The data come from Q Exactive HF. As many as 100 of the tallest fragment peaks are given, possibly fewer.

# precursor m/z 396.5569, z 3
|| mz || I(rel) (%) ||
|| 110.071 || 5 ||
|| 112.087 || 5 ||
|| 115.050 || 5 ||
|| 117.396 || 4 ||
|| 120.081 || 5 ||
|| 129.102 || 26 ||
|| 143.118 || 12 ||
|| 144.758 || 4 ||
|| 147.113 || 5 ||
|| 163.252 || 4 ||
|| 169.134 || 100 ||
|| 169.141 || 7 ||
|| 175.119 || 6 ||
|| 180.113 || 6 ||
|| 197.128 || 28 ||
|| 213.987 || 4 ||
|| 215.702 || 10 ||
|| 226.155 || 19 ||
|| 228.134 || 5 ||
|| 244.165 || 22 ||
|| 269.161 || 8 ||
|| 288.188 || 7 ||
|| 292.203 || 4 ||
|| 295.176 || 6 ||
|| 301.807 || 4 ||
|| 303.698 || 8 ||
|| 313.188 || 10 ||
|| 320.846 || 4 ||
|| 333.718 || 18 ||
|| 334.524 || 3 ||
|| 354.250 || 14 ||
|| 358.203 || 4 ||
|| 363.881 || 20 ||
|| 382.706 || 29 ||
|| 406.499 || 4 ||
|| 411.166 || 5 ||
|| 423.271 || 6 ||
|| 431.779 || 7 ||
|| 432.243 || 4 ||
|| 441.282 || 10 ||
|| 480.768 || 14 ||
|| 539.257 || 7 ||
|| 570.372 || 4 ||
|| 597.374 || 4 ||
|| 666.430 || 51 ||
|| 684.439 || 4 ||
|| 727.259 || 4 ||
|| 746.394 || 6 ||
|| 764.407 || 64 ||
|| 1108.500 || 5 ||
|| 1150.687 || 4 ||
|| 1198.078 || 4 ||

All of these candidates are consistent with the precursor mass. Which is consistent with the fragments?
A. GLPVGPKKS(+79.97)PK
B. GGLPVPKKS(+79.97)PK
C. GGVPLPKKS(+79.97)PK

Candidate B: GGLPVPKKS(+79.97)PK. The b and y ions that match come to 6 for A, 10 for B and 7 for C.

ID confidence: 99%
Annotated peaks: b2 115.050; y1-H2O 129.102; y1 147.113; internal PV-CO 169.134; internal PV 197.128; y2-H2O 226.155; b3 228.134; y2 244.165; y3-H3PO4 313.188; y8³⁺ 320.846; y6-H3PO4²⁺ 333.718; internal PKK 354.250; y6²⁺ 382.706; y3 411.166; y8-H3PO4²⁺ 431.779; y7²⁺ 432.243; y4-H3PO4 441.282; y8²⁺ 480.768; y4 539.257; y6-H3PO4 666.430; y6-H2O 746.394; y6 764.407